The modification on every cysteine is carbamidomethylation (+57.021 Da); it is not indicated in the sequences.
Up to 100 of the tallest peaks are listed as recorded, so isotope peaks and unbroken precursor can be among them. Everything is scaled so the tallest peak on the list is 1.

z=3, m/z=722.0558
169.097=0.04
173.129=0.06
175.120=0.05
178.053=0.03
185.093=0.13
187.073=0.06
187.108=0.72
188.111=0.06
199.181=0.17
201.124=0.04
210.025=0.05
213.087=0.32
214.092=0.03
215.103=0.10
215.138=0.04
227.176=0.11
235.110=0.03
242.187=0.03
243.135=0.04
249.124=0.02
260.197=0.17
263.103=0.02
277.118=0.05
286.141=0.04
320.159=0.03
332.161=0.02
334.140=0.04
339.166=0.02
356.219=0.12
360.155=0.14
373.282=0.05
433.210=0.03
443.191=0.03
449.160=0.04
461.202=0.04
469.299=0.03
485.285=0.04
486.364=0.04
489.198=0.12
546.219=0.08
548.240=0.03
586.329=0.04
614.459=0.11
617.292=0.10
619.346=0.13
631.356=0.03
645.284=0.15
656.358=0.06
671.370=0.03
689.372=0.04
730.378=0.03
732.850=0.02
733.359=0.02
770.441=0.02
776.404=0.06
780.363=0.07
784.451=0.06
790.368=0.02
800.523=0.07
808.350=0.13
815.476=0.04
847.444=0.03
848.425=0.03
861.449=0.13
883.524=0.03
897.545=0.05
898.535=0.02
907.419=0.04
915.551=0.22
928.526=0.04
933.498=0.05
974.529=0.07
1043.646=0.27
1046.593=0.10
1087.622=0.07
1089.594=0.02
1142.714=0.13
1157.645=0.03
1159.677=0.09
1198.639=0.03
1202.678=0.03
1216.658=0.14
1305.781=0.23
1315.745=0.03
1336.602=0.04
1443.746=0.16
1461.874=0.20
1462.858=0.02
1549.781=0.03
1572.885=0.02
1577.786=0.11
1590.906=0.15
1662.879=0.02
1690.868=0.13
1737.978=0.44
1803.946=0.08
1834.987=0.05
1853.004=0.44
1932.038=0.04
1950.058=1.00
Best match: DVPDFEGVYVKDADKLIIK - firm
Molecular formula: C100H158N22O31
Monoisotopic mass: 2163.1463 Da
Mass error: -0.4 ppm
Share of listed intensity explained: 66%
Bonds covered: 14 of 18
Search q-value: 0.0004
From protein: Isoleucine--tRNA ligase, cytoplasmic (ILS1, P09436)
Position in protein: 362-380
Precursor neutral mass: 2163.146 Da
Order not shown by the fragments: D1-V2, G7-V8, A13-D14, I18-K19
Labelled peaks: 185.09 = int(PD-CO), 187.07 = int(EG), 187.11 = a2, 188.11 = a2 13C, 199.18 = int(LI-CO), 213.09 = int(PD), 214.09 = int(PD) 13C, 215.10 = b2, 227.18 = int(LI), 235.11 = int(DF-CO), 242.19 = y2-H2O, 249.12 = int(FE-CO), 260.20 = y2, 263.10 = int(DF), 277.12 = int(FE), 286.14 = int(EGV), 320.16 = int(GVY), 334.14 = int(FEG), 360.16 = int(PDF), 373.28 = y3, 433.21 = int(FEGV), 486.36 = y4, 489.20 = int(PDFE), 546.22 = int(PDFEG), 614.46 = y5, 645.28 = int(PDFEGV), 800.52 = y7, 897.55 = y8-H2O, 915.55 = y8, 1043.65 = y9, 1142.71 = y10, 1305.78 = y11, 1461.87 = y13, 1590.91 = y14, 1737.98 = y15, 1834.99 = y16-H2O, 1853.00 = y16, 1932.04 = y17-H2O, 1950.06 = y17

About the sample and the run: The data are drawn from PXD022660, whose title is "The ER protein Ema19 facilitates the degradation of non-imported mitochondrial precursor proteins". The study covers Chlamydomonas reinhardtii and Saccharomyces cerevisiae. The sample: material: cell lysate; medium: full medium with 2% glucose; extract: GFP-Trap co-immunoprecipitation, on-bead tryptic digest. Proteins were cut into peptides with trypsin. Mass spectrometer used: Q Exactive HF. Fragment peaks have been charge-reduced to 1+ wherever their charge could be determined.